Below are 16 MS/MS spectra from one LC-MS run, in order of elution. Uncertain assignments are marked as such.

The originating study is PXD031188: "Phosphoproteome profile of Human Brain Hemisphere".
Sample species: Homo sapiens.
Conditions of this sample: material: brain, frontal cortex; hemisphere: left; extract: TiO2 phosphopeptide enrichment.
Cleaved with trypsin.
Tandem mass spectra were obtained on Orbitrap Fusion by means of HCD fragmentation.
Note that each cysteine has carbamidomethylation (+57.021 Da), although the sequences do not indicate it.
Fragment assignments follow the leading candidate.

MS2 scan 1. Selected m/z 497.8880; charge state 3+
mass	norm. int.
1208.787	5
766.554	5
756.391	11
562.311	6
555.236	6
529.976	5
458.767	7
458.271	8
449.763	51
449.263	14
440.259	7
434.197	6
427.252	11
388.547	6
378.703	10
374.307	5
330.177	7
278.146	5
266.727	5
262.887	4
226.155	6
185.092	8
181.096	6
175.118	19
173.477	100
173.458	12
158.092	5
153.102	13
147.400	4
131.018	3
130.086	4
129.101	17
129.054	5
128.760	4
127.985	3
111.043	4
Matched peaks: 175.118: y1, 434.197: y4, 330.177: y6(2+), 756.391: y7, 378.703: y7(2+), 158.092: y1-NH3, 181.096: b2-H3PO4, 278.146: b3-H3PO4
Interpretation: T(+79.97)PPSSGEPPKSGDR
Certainty: 80%
Competing matches: TPPSS(+79.97)GEPPKSGDR, 5%
The site of the modification is ambiguous.

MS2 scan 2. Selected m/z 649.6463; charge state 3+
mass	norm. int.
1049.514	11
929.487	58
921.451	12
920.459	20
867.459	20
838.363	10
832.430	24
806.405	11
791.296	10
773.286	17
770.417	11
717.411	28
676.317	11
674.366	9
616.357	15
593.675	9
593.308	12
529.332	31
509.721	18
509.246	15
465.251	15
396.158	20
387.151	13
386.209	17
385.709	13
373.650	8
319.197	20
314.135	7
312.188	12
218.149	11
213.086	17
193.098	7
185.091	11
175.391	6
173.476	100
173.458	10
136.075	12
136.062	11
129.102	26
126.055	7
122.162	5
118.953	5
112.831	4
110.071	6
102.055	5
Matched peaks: 218.149: y2, 319.197: y3, 529.332: y5, 616.357: y6, 717.411: y7, 832.430: y8, 929.487: y9, 465.251: y9(2+), 791.296: b7, 396.158: b7(2+), 509.721: b9(2+), 129.102: y1-H2O, 509.246: b5-H3PO4, 773.286: b7-H2O, 387.151: b7-H2O(2+), 806.405: b8-H3PO4, 920.459: b9-H3PO4, 185.091: int. PS, 213.086: int. PD, 312.188: int. PIT, 314.135: int. PDT, 110.071: immonium H
Interpretation: KSHSS(+79.97)PSLNPDTSPITAK
Certainty: 60%
Competing matches: KSHS(+79.97)SPSLNPDTSPITAK, 20%; KS(+79.97)HSSPSLNPDTSPITAK, 15%
The site of the modification is ambiguous.

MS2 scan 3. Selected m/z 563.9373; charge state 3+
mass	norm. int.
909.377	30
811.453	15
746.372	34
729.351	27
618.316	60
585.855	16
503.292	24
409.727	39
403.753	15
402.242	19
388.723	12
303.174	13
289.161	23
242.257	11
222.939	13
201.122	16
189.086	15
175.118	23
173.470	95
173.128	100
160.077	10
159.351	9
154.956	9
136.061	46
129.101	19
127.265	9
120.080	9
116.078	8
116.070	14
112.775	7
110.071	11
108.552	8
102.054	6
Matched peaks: 175.118: y1, 303.174: y2, 402.242: y3, 503.292: y4, 618.316: y5, 746.372: y6, 201.122: b2, 729.351: y6-NH3, 173.128: a2, 110.071: immonium H
Interpretation: TVGHSVVS(+79.97)PQDTVQR
Certainty: 75%
Competing matches: TVGHS(+79.97)VVSPQDTVQR, 20%
The site of the modification is ambiguous.

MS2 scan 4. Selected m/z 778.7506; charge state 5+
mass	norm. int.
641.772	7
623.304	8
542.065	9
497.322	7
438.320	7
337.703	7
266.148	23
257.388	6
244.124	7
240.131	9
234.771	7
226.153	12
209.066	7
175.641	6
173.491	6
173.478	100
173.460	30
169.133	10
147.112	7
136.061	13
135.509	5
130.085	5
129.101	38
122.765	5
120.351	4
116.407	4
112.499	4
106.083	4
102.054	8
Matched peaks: no assignments
Interpretation: no reliable match

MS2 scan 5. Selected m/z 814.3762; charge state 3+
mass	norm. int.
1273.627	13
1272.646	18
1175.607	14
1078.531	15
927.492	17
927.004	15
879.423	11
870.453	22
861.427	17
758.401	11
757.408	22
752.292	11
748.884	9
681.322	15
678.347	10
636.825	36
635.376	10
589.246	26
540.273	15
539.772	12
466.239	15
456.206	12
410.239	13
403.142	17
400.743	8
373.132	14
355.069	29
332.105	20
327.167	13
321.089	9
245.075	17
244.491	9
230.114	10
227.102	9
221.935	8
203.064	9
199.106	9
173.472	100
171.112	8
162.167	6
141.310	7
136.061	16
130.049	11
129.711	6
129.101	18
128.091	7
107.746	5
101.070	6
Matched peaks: 1078.531: y9, 539.772: y9(2+), 1175.607: y10, 1272.646: y11, 636.825: y11(2+), 130.049: b1, 332.105: b3, 403.142: b4, 678.347: y12-H3PO4(2+), 927.492: y17-H3PO4(2+), 101.070: immonium Q, 540.273: y9(2+)+i
Interpretation: (+42.01)-SSDASQGVITT(+79.97)PPPPSMPHKER
Certainty: 85%
Molecular formula: C100H162N29O38PS
Error: -1.1 ppm
Intensity explained: 26%

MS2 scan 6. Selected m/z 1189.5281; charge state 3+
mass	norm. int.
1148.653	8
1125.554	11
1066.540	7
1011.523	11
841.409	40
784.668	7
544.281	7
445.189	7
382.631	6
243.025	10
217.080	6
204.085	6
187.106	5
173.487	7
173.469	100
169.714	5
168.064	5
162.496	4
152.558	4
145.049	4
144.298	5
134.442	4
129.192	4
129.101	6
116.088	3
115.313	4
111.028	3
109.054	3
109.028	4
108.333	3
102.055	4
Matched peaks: 544.281: y5, 841.409: y8, 1125.554: y11, 187.106: b2, 445.189: b4, 102.055: immonium E
Interpretation: VSEEAESQQQWDTSKGEQVS(+79.97)QNGLPAEQGSPR
Certainty: 30%
Competing matches: VSEEAESQQQWDTS(+79.97)KGEQVSQNGLPAEQGSPR, 15%; VSEEAES(+79.97)QQQWDTSKGEQVSQNGLPAEQGSPR, 10%; VSEEAESQQQWDT(+79.97)SKGEQVSQNGLPAEQGSPR, 5%
The site of the modification is ambiguous.

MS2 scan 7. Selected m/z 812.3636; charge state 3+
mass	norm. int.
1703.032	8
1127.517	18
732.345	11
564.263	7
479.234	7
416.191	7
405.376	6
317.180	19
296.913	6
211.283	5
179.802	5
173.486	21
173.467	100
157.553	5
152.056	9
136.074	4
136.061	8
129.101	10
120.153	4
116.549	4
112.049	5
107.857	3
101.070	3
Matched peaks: 1127.517: y9, 564.263: y9(2+), 129.101: y1-H2O, 101.070: immonium Q
Interpretation: KQLS(+79.97)EEQNTGISQDEILT(+79.97)NK
Certainty: 15%
Competing matches: KQLSEEQNT(+79.97)GISQDEILT(+79.97)NK, 10%; KQLS(+79.97)EEQNTGIS(+79.97)QDEILTNK, 10%; KQLSEEQNT(+79.97)GIS(+79.97)QDEILTNK, 10%
The site of the modification is ambiguous.

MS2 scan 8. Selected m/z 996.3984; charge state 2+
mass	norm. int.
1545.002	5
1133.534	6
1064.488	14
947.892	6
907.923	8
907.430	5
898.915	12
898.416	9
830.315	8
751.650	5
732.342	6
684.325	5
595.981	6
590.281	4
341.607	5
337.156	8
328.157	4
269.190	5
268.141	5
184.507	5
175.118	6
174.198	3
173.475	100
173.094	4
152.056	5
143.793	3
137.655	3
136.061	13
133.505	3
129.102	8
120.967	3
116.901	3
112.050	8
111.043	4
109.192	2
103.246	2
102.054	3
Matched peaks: 175.118: y1, 684.325: y6, 1064.488: y10, 268.141: b2, 1133.534: y11-H3PO4, 337.156: b3-H3PO4, 830.315: b7-H3PO4
Interpretation: (-17.03)-QRS(+79.97)PTQS(+79.97)PPADTSFSSR
Certainty: 85%
Molecular formula: C76H120N24O35P2
Error: -0.0 ppm
Intensity explained: 17%

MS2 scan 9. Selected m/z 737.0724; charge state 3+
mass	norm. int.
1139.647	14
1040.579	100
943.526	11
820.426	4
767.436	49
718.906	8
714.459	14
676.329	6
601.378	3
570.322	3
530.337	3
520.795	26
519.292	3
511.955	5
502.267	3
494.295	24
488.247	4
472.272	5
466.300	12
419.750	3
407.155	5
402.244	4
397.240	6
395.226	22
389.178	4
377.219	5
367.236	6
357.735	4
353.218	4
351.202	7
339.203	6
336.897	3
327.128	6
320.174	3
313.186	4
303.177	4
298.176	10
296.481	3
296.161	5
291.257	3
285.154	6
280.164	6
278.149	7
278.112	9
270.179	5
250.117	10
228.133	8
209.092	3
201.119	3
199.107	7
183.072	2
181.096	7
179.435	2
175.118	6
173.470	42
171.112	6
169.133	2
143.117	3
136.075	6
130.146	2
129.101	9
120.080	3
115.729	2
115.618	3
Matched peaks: 175.118: y1, 303.177: y2, 402.244: y3, 530.337: y4, 601.378: y5, 714.459: y6, 357.735: y6(2+), 943.526: y9, 472.272: y9(2+), 1040.579: y10, 520.795: y10(2+), 1139.647: y11, 570.322: y11(2+), 718.906: y14(2+), 767.436: y15(2+), 270.179: b3, 129.101: a2, 143.117: int. GI-CO, 171.112: int. GI, 181.096: int. PT-H2O, 199.107: int. PT, 228.133: int. IN, 250.117: int. NY-CO, 278.112: int. NY, 278.149: int. PPT-H2O, 280.164: int. PTV-H2O, 285.154: int. GIN, 296.161: int. PPT, 298.176: int. PTV, 327.128: int. PGGD, 353.218: int. VVPG, 389.178: int. YQP, 395.226: int. PPTV, 397.240: int. PTVV, 494.295: int. PPTVV, 136.075: immonium Y
Interpretation: VGINYQPPTVVPGGDLAKVQR via the M+1 peak
Certainty: 90%
Molecular formula: C99H162N28O29
Intensity explained: 74%

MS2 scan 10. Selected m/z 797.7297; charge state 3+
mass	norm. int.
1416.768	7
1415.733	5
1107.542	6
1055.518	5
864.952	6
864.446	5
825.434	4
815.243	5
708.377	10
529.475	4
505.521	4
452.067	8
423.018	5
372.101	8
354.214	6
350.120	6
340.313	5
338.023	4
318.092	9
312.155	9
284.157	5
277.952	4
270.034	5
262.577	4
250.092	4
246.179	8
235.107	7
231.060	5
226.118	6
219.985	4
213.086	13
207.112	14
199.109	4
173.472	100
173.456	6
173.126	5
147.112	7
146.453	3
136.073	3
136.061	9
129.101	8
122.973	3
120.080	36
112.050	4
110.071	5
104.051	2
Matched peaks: 147.112: y1, 1415.733: b12, 708.377: b12(2+), 864.952: b15(2+), 129.101: y1-H2O, 104.051: immonium M, 120.080: immonium F, 136.073: immonium Y
Interpretation: NVYPEEMIVALREALS(+79.97)TTFK
Certainty: 30%
Competing matches: NVYPEEMIVALREALST(+79.97)TFK, 15%; NVYPEEMIVALREALSTT(+79.97)FK, 10%
The site of the modification is ambiguous.

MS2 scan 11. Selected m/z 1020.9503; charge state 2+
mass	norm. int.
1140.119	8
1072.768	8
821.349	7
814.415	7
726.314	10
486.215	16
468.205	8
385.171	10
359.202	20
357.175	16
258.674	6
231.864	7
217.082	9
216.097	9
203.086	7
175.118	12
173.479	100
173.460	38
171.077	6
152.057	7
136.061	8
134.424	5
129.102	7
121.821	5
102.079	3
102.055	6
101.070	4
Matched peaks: 175.118: y1, 359.202: y3, 726.314: y6, 385.171: b4, 486.215: b5, 468.205: b5-H2O, 171.077: a2, 357.175: a4, 101.070: immonium Q
Interpretation: (-17.03)-QSSVTSQSQDVANLSS(+79.97)PSR
Certainty: 80%
Competing matches: (-17.03)-QSSVTSQSQDVANLS(+79.97)SPSR, 10%
The site of the modification is ambiguous.

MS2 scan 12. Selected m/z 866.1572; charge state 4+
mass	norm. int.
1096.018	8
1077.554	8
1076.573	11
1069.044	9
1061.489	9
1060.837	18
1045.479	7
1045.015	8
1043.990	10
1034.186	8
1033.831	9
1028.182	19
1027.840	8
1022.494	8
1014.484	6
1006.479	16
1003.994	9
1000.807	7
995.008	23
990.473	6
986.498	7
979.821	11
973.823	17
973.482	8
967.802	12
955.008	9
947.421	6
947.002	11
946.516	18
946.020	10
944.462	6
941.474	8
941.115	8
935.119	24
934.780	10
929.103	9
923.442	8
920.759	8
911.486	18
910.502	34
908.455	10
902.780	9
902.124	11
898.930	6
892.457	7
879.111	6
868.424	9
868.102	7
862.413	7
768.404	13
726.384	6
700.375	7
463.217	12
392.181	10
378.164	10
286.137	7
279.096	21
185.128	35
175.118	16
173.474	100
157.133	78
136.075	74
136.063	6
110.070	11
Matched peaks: 175.118: y1, 700.375: y6, 910.502: y8, 1043.990: y18(2+), 185.128: b2, 463.217: b4, 1076.573: y10-H3PO4, 995.008: y18-H3PO4(2+), 157.133: a2, 286.137: int. DVA, 378.164: int. YDV, 392.181: int. LYD, 110.070: immonium H, 136.075: immonium Y
Interpretation: ALYDVAEAEEHFPAPARPRS(+79.97)PS(+79.97)PISTLSHR
Certainty: 55%

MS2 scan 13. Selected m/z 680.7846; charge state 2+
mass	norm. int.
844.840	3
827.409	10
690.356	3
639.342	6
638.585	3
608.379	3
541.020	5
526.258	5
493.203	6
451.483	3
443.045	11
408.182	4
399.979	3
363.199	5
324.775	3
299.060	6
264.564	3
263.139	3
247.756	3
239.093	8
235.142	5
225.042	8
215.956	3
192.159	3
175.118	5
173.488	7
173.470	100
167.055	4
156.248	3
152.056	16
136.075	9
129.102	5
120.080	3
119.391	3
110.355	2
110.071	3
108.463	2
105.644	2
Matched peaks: 175.118: y1, 363.199: y3, 526.258: y4, 639.342: y5, 827.409: y7, 493.203: b6-H3PO4, 136.075: immonium Y
Interpretation: (-17.03)-QTGS(+79.97)PGMIYSTR
Certainty: 95%
Molecular formula: C54H86N15O22PS
Error: +1.2 ppm
Intensity explained: 16%

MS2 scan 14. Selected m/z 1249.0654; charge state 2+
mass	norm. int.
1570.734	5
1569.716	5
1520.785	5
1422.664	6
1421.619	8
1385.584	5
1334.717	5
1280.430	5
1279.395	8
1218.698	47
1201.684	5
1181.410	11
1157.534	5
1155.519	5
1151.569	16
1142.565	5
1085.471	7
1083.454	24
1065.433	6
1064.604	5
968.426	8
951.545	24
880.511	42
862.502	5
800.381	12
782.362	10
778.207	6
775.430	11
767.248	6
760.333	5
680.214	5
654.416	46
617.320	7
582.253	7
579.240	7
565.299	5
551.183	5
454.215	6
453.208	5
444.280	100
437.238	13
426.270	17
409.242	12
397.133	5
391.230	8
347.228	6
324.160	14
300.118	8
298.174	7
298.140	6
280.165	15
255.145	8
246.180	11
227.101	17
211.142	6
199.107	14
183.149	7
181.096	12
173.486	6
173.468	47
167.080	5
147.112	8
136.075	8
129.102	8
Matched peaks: 147.112: y1, 246.180: y2, 347.228: y3, 444.280: y4, 654.416: y6, 880.511: y8, 951.545: y9, 1218.698: y12, 778.207: b6, 1279.395: b11, 129.102: y1-H2O, 426.270: y4-H2O, 862.502: y8-H2O, 1201.684: y12-NH3, 255.145: b3-H3PO4, 551.183: b5-H3PO4, 680.214: b12-NH3(2+), 181.096: int. PT-H2O, 183.149: int. PL-CO, 199.107: int. PT, 211.142: int. PL, 227.101: int. PE, 280.165: int. PTV-H2O, 298.140: int. APE, 298.174: int. PTV, 409.242: int. PLPT, 437.238: int. PEPL, 565.299: int. PGLAPE
Interpretation: KGS(+79.97)S(+79.97)EESLGEDPGLAPEPLPTVK
Certainty: 85%
Competing matches: KGS(+79.97)SEES(+79.97)LGEDPGLAPEPLPTVK, 10%
The site of the modification is ambiguous.
Molecular formula: C101H167N25O44P2
Error: +3.5 ppm
Intensity explained: 60%
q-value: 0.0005

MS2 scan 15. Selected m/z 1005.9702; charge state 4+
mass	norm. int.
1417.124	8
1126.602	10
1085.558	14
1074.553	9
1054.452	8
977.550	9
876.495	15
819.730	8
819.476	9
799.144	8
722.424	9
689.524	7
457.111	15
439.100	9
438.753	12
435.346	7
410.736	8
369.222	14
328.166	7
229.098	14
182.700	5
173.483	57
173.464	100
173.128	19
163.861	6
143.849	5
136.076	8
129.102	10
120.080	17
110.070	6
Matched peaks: 369.222: y3, 722.424: y6, 819.476: y7, 876.495: y8, 438.753: y8(2+), 977.550: y9, 173.128: a2, 328.166: int. PMV, 120.080: immonium F, 136.076: immonium Y
Interpretation: SLDPMVYMNDKS(+79.97)PLT(+79.97)PEKEVGYLEFTGPPQKPPR
Certainty: 20%
Competing matches: S(+79.97)LDPMVYMNDKS(+79.97)PLTPEKEVGYLEFTGPPQKPPR, 15%; S(+79.97)LDPMVYMNDKSPLT(+79.97)PEKEVGYLEFTGPPQKPPR, 5%
The site of the modification is ambiguous.

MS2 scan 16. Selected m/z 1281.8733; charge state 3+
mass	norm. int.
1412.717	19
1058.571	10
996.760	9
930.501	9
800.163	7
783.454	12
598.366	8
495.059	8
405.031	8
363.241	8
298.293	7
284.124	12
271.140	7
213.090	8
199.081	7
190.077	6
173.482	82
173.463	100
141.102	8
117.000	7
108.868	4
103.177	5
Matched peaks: 598.366: y5, 783.454: y7, 930.501: y8, 1058.571: y10, 1412.717: y14, 271.140: b3
Interpretation: GVNFAEEPMQS(+79.97)DSEDGEEEEAAPADAGAFNAPVINR
Certainty: 30%
Competing matches: GVNFAEEPMQSDS(+79.97)EDGEEEEAAPADAGAFNAPVINR, 30%
The site of the modification is ambiguous.